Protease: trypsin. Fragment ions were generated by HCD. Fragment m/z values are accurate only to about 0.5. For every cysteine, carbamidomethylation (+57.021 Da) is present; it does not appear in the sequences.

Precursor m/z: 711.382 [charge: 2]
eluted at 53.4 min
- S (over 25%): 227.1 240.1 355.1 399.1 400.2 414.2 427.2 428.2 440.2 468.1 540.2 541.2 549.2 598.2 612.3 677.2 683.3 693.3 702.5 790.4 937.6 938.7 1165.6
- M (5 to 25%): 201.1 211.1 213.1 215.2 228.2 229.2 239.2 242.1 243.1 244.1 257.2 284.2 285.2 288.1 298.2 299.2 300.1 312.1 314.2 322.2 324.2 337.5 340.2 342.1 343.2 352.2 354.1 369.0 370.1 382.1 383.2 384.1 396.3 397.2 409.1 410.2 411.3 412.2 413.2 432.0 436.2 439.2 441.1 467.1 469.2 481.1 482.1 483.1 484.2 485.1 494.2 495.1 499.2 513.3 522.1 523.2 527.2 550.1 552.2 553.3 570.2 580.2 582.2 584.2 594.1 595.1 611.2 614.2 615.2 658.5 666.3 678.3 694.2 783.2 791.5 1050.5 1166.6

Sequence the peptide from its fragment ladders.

Converting the precursor at m/z 711.382 (2+) to neutral mass gives 1420.749 Da.

The y ladder begins at 19.018 (water plus a proton) and is read from the C-terminus:
y2 322.2: +303.2 = a mass that would fit F + R, or M(+15.99) + R
y3 436.2: +114.0 = N
y4 549.2: +113.0 = L/I
y5 677.2: +128.0 = K/Q
y6 790.4: +113.2 = L/I
y7 937.6: +147.2 = F
y8 1050.5: +112.9 = L/I
y9 1165.6: +115.1 = D
Delta (MH+ - last y): 256.2 = tentatively K/Q + K/Q

We read the b series from the N-terminus, starting from a proton (1.007):
b2 257.2: +256.2 = tentatively K/Q + K/Q
b4 485.1: +227.9 = a mass that would fit D + L/I, or E + V, or M + P, or N + N

So far the sequence reads {256.2}DLFL(K/Q)LN{303.2}, with masses in place of the unread parts. L is written for L/I.

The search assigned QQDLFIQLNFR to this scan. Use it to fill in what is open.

256.2 Da is QQ, whose residues add up to 256.117.
303.2 Da is FR, whose residues add up to 303.170.
Total: 1420.746 Da calculated, 1420.749 Da from the precursor.

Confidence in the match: almost certain, 99%
Fragment annotation: b2-H2O at 239.2 | b2-NH3 at 240.1 | b2 at 257.2 | y2 at 322.2 | b3-H2O at 354.1 | b3-NH3 at 355.1 | y3 at 436.2 | b4-H2O at 467.1 | b4-NH3 at 468.1 | b4-NH3 13C at 469.2 | b4 at 485.1 | y4 at 549.2 | y4 13C at 550.1 | b5-H2O at 614.2 | b5-NH3 at 615.2 | y5 at 677.2 | y5 13C at 678.3 | precursor-H2O^2 at 702.5 | y6 at 790.4 | y6 13C at 791.5 | y7 at 937.6 | y7 13C at 938.7 | y8 at 1050.5 | y9 at 1165.6 | y9 13C at 1166.6